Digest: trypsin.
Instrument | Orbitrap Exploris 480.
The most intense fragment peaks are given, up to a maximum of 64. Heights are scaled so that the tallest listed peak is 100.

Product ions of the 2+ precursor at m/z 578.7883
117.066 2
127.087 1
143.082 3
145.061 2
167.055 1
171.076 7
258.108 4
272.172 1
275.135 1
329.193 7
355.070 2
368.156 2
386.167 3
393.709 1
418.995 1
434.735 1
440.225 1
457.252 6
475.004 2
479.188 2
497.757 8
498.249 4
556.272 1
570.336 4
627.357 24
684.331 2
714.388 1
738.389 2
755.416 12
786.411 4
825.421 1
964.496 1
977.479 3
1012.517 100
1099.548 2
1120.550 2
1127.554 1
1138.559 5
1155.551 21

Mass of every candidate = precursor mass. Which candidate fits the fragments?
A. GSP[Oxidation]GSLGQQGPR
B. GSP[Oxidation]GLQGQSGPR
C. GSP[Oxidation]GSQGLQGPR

GSP[Oxidation]GSQGLQGPR (C). Match counts for b and y ions: 8 for A, 7 for B and 10 for C.

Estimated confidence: 90%
What each peak is: 1012.517 = y10, 627.357 = y6, 755.416 = y7, 497.757 = y10-H2O^2, 329.193 = y3, 171.076 = int P[Oxidation]G, 457.252 = y4, 570.336 = y5, 498.249 = y10-NH3^2, 258.108 = b3, 386.167 = int P[Oxidation]GSQ, 143.082 = int P[Oxidation]G-CO, 145.061 = b2, 1099.548 = y11, 117.066 = a2, 738.389 = y7-NH3, 272.172 = y2, 825.421 = y8-NH3, 556.272 = int P[Oxidation]GSQGL, 440.225 = y4-NH3